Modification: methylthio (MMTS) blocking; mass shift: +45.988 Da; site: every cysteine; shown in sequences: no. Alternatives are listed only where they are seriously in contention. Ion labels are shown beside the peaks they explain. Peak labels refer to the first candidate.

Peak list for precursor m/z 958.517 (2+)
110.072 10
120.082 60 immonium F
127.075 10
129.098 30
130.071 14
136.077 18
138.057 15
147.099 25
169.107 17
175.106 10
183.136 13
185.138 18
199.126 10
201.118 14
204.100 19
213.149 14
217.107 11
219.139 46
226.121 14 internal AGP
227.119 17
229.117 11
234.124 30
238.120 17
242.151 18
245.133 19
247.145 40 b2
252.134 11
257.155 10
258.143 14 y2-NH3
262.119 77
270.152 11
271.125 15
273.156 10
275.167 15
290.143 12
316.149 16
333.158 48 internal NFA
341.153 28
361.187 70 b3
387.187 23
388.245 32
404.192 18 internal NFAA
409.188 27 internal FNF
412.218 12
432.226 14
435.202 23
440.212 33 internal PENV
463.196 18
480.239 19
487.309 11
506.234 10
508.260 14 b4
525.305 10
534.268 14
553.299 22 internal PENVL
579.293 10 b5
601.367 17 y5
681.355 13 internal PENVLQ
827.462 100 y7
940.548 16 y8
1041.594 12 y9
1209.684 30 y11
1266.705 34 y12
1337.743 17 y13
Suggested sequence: VFNFAAGPATLPENVLQK, probability 99%
Molecular formula: C89H138N22O25 | Monoisotopic mass: 1915.0203 Da | Cleavages seen: 10 of 17 | Order taken from the database: V1-F2, P8-A9, P12-E13, N14-K18

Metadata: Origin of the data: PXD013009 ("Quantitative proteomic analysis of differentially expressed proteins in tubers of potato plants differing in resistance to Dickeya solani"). The sample was prepared from Solanum tuberosum. Experimental condition: material: tuber tissue. The peptides result from digestion with trypsin. The mass spectrometer was Q Exactive.